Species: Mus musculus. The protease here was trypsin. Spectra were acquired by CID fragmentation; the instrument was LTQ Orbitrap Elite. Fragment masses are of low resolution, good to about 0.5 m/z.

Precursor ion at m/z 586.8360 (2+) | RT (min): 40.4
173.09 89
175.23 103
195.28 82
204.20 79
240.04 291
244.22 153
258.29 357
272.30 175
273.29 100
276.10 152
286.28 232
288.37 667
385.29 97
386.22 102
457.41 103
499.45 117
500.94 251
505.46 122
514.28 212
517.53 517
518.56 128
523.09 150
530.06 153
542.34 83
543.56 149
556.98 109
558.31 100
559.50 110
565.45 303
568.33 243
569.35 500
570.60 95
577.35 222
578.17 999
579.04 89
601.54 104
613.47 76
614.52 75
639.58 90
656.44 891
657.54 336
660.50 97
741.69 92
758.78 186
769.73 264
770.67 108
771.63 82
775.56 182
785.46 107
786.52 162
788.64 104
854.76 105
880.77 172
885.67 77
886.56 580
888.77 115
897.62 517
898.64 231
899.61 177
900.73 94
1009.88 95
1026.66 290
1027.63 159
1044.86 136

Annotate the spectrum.
578.17: parent-H2O²⁺ | 656.44: b5 | 517.53: y4 | 897.62: b7 | 258.29: a2 | 657.54: b5+i | 1026.66: b8 | 500.94: y8²⁺ | 286.28: b2 | 898.64: b7+i | 1027.63: b8+i | 518.56: y4+i | 499.45: y4-H2O | 788.64: y6 | 385.29: b3 | 173.09: b1

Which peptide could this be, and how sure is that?
  [Carbamyl]-EIVRDIKEK - 90%

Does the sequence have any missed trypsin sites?
2, after R4 and K7.

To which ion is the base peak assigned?
m/z 578.17 represents parent-H2O²⁺, namely the whole peptide after loss of water.

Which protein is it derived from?
Actin, cytoplasmic 2 (Actg1, P63260), residues 207 to 215; the same sequence is also encoded elsewhere (other genes: 6).